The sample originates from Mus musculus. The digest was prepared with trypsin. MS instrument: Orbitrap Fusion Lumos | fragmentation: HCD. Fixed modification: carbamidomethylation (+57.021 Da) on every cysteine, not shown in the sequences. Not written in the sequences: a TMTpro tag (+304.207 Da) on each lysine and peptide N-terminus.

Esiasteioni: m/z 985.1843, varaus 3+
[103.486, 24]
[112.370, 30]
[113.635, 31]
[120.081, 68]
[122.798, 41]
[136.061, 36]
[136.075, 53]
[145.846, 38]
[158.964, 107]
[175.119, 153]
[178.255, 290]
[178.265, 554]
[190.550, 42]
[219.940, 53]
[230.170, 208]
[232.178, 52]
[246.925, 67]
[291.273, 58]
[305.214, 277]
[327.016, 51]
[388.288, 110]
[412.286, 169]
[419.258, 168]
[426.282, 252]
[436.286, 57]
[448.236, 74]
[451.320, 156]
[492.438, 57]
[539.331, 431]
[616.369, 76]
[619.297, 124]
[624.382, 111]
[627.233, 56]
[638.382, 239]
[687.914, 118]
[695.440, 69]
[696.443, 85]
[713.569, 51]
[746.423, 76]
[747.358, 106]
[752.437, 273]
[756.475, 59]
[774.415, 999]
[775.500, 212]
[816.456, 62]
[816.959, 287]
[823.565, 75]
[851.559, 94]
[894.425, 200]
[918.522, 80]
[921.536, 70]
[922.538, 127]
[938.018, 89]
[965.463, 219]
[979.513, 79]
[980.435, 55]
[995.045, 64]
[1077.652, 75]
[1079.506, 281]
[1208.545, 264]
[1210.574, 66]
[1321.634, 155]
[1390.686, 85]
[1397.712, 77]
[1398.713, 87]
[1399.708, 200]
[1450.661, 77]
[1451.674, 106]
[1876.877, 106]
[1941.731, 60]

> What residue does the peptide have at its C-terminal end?
Arginine, written R.

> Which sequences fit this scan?
1. NKPEPTVEEIENAFQGNLCR | 0.99

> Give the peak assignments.
F immonium = 120.081, y1 = 175.119, whole tag = 305.214, b1 = 419.258, b2++ = 426.282, y3 = 448.236, b4++ = 539.331, y5 = 619.297, b6++ = 638.382, b7++ = 687.914, y6 = 747.358, b8++ = 752.437, b9++ = 816.959, a2 = 823.565, b2 = 851.559, y7 = 894.425, b11++ = 938.018, y8 = 965.463, precursor-NH3+++ = 979.513, b12++ = 995.045, b4 = 1077.652, y9 = 1079.506, y10 = 1208.545, y11 = 1321.634, y12 = 1450.661, y12 M+1 = 1451.674, y16 = 1876.877

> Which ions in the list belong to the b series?
b1, b2, b4, b6, b7, b8, b9, b11 and b12.

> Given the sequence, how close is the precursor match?
Referenced to the computed m/z of 985.1826, the error is +1.7 ppm.